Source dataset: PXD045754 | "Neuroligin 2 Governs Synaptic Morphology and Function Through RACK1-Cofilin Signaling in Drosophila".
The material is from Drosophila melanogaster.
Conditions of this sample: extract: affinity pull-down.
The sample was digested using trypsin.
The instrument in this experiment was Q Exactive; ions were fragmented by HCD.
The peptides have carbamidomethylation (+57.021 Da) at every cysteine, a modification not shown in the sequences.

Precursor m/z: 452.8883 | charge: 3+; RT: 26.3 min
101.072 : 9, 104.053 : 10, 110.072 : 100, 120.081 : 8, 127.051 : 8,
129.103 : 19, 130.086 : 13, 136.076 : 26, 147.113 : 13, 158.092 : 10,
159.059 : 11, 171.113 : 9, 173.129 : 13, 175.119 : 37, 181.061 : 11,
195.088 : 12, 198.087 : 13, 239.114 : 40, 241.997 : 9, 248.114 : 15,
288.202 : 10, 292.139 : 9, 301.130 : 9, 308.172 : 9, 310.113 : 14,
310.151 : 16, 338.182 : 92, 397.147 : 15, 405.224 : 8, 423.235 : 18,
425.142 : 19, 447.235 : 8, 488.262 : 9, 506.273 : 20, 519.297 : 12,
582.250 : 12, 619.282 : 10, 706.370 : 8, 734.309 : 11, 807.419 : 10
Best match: HTAITVDGDHYK
Confidence: very strong
Chemical formula: C59H89N17O20 | Monoisotopic mass: 1355.6470 Da | Mass error: -2.9 ppm | Matched intensity: 50% | Bonds covered: 7 of 11 | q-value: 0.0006 | Protein match: Protein Obscurin (Obsc, A8DYP0) | Protein's organism: Drosophila melanogaster | Measured neutral mass: 1355.643 Da | Stretches of unproven order: H1-T2, T5-V6, G8-D9, H10-Y11
Annotated peaks:
101.072 : 9 none, 104.053 : 10 none, 110.072 : 100 imm(H), 120.081 : 8 none, 127.051 : 8 none,
129.103 : 19 y1-H2O, 130.086 : 13 y1-NH3, 136.076 : 26 imm(Y), 147.113 : 13 y1, 158.092 : 10 none,
159.059 : 11 none, 171.113 : 9 none, 173.129 : 13 none, 175.119 : 37 none, 181.061 : 11 none,
195.088 : 12 none, 198.087 : 13 none, 239.114 : 40 b2, 241.997 : 9 none, 248.114 : 15 none,
288.202 : 10 none, 292.139 : 9 b3-H2O, 301.130 : 9 internal HY, 308.172 : 9 none, 310.113 : 14 internal GDH,
310.151 : 16 b3, 338.182 : 92 none, 397.147 : 15 none, 405.224 : 8 b4-H2O, 423.235 : 18 b4,
425.142 : 19 internal DGDH, 447.235 : 8 y3, 488.262 : 9 none, 506.273 : 20 b5-H2O, 519.297 : 12 none,
582.250 : 12 none, 619.282 : 10 y5, 706.370 : 8 none, 734.309 : 11 y6, 807.419 : 10 none